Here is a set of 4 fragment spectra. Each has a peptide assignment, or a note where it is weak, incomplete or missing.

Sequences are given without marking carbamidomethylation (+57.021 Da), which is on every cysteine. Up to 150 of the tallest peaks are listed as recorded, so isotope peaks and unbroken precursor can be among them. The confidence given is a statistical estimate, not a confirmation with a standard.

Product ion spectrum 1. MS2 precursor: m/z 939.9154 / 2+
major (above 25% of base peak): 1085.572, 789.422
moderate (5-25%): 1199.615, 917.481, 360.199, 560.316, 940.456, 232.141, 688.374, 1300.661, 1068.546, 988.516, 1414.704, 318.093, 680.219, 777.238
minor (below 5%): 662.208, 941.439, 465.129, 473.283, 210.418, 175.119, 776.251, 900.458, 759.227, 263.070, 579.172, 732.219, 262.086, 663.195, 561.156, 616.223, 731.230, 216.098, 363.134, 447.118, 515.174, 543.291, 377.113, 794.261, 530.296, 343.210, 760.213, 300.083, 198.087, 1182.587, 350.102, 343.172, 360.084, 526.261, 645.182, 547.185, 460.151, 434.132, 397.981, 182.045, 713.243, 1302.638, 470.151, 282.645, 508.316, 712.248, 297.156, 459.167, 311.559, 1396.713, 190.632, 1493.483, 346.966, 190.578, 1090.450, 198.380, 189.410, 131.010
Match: DSDM(ox)NTNPAQTQSIQGR (prob. 0.99)
Chemical formula: C72H119N25O32S
Matched intensity: 85%
Backbone bonds with an ion: 14 of 16
Observed mass: 1877.816 Da
What each peak is: 175.119: y1 | 198.087: internal NT-H2O | 216.098: internal NT | 232.141: y2 | 262.086: internal M(ox)N | 263.070: internal DM(ox) | 297.156: internal PAQ | 300.083: b3-H2O | 318.093: b3 | 343.172: y3-NH3 | 350.102: internal SDM(ox) | 360.199: y3 | 363.134: internal M(ox)NT | 377.113: internal DM(ox)N | 447.118: b4-H2O | 465.129: b4 | 473.283: y4 | 515.174: b5-CH4SO | 526.261: internal PAQTQ | 543.291: y10^2 | 560.316: y5 | 561.156: b5-H2O | 579.172: b5 | 616.223: b6-CH4SO | 662.208: b6-H2O | 663.195: b6-NH3 | 680.219: b6 | 688.374: y6 | 776.251: b7-H2O | 777.238: b7-NH3 | 789.422: y7 | 794.261: b7 | 900.458: y8-NH3 | 917.481: y8 | 988.516: y9 | 1068.546: y10-NH3 | 1085.572: y10 | 1182.587: y11-NH3 | 1199.615: y11 | 1300.661: y12 | 1414.704: y13

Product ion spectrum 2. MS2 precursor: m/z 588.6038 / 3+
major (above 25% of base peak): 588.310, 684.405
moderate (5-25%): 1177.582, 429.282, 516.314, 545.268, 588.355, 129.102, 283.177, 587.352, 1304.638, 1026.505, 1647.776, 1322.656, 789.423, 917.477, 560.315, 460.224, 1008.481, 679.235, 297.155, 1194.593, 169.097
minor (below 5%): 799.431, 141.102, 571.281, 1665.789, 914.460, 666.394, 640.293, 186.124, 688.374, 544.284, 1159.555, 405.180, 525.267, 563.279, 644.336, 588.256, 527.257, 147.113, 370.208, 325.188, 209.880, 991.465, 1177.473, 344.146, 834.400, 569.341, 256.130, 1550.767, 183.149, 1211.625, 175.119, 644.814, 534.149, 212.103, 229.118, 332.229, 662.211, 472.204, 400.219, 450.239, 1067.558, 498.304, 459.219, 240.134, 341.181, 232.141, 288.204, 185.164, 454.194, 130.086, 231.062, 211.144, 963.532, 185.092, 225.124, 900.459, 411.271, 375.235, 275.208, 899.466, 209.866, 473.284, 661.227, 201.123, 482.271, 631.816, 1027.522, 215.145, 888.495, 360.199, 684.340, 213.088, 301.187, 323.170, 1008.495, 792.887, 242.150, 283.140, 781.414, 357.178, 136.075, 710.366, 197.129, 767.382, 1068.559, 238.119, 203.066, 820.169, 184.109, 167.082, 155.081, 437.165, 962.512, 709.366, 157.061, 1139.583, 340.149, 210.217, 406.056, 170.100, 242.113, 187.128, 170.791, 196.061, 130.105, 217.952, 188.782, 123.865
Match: SDM(ox)NTNPAQTQSIQGR (prob. 0.90)
Chemical formula: C68H114N24O29S
Matched intensity: 8%
Backbone bonds with an ion: 10 of 15
Observed mass: 1762.790 Da
What each peak is: 175.119: y1 | 203.066: b2 | 232.141: y2 | 360.199: y3 | 450.239: y8-H2O^2 | 473.284: y4 | 560.315: y5 | 661.227: b6-H2O | 662.211: b6-NH3 | 679.235: b6 | 688.374: y6 | 789.423: y7 | 899.466: y8-H2O | 900.459: y8-NH3 | 917.477: y8 | 1067.558: y10-H2O | 1068.559: y10-H2O 13C

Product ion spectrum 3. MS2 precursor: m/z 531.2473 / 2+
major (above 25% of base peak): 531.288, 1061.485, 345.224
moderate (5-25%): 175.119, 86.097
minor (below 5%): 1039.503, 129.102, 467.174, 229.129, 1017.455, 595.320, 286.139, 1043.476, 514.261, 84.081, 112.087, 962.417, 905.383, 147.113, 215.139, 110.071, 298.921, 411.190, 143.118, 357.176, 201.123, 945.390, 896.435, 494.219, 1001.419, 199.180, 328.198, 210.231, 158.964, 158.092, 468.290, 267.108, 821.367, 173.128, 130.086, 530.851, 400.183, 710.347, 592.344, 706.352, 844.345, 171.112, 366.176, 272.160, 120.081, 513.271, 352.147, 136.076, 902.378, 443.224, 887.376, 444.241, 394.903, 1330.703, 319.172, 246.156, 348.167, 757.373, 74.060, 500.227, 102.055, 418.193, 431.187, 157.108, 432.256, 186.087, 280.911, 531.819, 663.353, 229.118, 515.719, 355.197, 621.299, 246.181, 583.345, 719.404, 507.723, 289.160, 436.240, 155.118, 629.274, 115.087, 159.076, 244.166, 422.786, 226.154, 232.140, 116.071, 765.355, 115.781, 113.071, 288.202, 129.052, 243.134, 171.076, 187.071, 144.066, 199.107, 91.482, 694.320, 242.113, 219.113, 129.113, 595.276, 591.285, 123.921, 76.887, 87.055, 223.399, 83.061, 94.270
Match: VTEDYISGR with a sodium ion in place of a proton (+21.982 Da); the site is not settled (prob. 0.85); other (prob. 0.15)
Observed mass: 1060.480 Da
What each peak is: 74.060: imm(T) | 86.097: imm(L/I) | 112.087: imm(R-NH3) | 129.113: imm(R) | 136.076: imm(Y) | 157.108: y1-H2O | 158.092: y1-NH3 | 173.128: a2 | 175.119: y1 | 201.123: b2 | 232.140: y2 | 289.160: y5-H2O^2 | 319.172: y3 | 352.147: b3 | 431.187: y7^2 | 432.256: y4 | 467.174: b4 | 595.320: y5 | 710.347: y6 | 844.345: y7-NH3 | 887.376: b8 | 945.390: y8-NH3 | 962.417: y8 | 1061.485: parent

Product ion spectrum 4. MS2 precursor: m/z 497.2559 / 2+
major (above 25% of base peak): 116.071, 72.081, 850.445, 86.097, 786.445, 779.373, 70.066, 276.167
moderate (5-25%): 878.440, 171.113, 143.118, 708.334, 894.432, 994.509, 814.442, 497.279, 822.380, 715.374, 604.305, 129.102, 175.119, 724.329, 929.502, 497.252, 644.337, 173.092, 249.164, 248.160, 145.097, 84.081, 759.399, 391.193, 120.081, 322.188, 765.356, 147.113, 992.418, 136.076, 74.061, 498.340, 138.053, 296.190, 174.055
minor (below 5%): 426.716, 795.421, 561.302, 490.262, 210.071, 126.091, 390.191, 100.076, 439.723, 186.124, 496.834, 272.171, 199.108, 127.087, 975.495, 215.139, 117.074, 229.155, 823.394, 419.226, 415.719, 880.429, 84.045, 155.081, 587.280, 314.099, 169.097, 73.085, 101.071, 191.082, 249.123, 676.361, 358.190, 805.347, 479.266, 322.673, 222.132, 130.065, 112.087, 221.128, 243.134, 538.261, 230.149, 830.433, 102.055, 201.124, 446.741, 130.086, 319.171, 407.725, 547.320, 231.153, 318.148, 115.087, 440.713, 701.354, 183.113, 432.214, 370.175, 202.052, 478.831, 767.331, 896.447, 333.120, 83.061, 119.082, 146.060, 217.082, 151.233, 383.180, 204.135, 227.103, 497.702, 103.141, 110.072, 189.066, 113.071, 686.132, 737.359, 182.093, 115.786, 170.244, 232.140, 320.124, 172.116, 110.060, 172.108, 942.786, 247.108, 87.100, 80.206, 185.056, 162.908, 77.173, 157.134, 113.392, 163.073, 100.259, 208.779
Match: unidentified
Observed mass: 992.497 Da

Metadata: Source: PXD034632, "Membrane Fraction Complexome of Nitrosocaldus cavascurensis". The sample was sourced from Candidatus Nitrosocaldus cavascurensis. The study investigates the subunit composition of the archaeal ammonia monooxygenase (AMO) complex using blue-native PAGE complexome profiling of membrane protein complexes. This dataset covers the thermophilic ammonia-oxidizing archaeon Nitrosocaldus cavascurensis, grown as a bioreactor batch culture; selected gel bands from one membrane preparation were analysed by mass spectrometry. Proteins were proteolysed with trypsin. The spectra were recorded on Q Exactive HF. Note that fragments of known charge are reported as if singly charged.